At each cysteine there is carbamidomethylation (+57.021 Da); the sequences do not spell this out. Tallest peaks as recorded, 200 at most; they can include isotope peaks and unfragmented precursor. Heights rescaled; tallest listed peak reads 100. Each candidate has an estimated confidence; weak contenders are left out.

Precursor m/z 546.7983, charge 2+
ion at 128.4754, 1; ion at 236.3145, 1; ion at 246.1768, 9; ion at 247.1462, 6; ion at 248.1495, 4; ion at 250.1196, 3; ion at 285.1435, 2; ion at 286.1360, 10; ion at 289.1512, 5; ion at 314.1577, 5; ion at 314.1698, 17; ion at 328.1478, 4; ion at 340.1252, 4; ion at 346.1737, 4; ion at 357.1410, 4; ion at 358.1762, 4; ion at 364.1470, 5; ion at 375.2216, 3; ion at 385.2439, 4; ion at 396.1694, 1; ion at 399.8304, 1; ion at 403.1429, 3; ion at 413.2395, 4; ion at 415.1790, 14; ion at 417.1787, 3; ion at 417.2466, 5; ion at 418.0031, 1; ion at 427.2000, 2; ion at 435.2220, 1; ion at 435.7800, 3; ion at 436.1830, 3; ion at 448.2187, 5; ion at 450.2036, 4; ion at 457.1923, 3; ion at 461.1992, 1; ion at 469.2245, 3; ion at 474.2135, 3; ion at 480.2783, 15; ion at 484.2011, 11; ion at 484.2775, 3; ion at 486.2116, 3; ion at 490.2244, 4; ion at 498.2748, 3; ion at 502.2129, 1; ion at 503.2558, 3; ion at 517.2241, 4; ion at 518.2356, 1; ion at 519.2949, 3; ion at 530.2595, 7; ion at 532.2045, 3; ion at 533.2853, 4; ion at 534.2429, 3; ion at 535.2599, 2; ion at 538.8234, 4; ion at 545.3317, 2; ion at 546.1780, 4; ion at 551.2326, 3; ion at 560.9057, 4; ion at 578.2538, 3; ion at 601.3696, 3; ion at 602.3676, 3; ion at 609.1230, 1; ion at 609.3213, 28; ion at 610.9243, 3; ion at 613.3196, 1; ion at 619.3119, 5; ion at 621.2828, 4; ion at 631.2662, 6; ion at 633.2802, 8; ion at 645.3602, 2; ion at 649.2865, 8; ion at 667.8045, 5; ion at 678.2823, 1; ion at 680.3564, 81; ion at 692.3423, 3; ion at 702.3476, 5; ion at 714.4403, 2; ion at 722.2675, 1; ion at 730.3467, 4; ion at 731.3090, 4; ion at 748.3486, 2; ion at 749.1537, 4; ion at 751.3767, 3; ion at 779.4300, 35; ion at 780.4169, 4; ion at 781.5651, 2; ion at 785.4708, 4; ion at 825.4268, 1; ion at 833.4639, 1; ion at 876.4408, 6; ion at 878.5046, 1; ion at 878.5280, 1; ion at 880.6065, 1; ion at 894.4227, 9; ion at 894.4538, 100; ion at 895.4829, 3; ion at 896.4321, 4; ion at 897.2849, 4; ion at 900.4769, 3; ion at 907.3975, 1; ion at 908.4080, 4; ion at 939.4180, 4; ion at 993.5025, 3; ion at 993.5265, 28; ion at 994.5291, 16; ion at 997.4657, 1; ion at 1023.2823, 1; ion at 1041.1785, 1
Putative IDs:
* VVDVAESFVK (confidence 99%)
Modified residues: none | Error: -3.9 ppm | Matched intensity: 55% | Cleavages seen: 7 of 9 | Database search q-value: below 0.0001 | From protein: Silent chromatin protein ESC1 (ESC1, Q03661) | Location: 1160-1169 | Neutral mass: 1091.582 Da | Order not shown by the fragments: S7-F8, V9-K10
Identified fragments: y2 at 246.1768 | y4 at 480.2783 | y5 at 609.3213 | y6 at 680.3564 | y7 at 779.4300 | y8 at 894.4538 | y9 at 993.5265 | b3 at 314.1698 | b4 at 413.2395 | b5 at 484.2775 | b6 at 613.3196 | y8-H2O at 876.4408 | a4 at 385.2439 | internal ESF at 364.1470 | internal DVAE at 415.1790 | y9 iso1 at 994.5291

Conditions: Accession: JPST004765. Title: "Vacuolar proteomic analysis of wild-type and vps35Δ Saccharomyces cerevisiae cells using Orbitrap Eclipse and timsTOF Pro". The sample analysed here came from Saccharomyces cerevisiae. Sample conditions: strain: BY4741; material: isolated vacuoles; genotype: wild type; time: stationary phase. The protein sample was treated with trypsin for digestion.